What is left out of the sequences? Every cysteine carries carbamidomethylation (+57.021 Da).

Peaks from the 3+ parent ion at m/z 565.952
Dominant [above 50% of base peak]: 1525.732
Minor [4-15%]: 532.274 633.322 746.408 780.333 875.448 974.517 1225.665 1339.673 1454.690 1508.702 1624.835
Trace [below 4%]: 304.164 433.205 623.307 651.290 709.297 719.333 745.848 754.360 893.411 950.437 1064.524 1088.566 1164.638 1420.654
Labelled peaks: 304.164 y2+ +ER, 433.205 y3+ +E, 532.274 y4+ +V, 633.322 y5+ +T, 746.408 y6+ +L, 875.448 y7+ +E, 974.517 y8+ +V, 1088.566 y9+ +N, 1339.673 y11+ +NH, 1454.690 y12+ +N(+0.98), 1525.732 y13+ +A, 950.437 b9+, 719.333 y12-NH3++, 1508.702 y13-NH3+, 754.360 y13-H2O++
Putative peptide: AVAN(+0.98)NHNVELTVEER, weak or AVANN(+0.98)HNVELTVEER, very weak
Positional isomers that this scan does not fully resolve.
Precursor neutral mass: 1694.834 Da

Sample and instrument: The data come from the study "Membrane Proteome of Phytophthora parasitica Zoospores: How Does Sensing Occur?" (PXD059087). This one is from Phytophthora nicotianae. Sample details: material: zoospore flagella membrane fraction; time: zoospore stage; medium: V8 liquid medium, then 2% water agar for 7 days, zoospores released in water; extract: membrane-enriched (Mem-PER), SDS-PAGE gel band in-gel tryptic digest. Enzyme used for proteolysis: trypsin. Data acquired on timsTOF Pro.